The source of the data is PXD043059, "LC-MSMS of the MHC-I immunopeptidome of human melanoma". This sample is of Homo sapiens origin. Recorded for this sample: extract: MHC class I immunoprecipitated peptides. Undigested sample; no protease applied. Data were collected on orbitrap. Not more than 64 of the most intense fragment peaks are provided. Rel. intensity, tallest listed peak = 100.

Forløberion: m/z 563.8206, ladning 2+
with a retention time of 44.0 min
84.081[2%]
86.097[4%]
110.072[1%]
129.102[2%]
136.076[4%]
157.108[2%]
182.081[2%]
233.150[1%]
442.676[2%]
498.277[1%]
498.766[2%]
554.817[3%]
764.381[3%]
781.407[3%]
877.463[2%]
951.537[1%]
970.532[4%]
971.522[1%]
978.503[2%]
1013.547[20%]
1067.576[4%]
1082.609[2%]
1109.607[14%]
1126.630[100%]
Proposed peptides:
1. RPQEGGRITL	probable, 90%
Modifications: none | Molecular formula: C47H83N17O15 | Explained intensity: 68% | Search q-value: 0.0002 | Protein match: Dystonin (DST, Q03001) | Order not fixed by the main ion series: P2-R7
Explained peaks: 233.150 -> y2; 970.532 -> y9; 781.407 -> b7; 498.277 -> b9++; 764.381 -> b7-NH3; 877.463 -> b8-NH3; 978.503 -> b9-NH3; 554.817 -> prec-H2O++; 1126.630 -> prec; 86.097 -> immonium L/I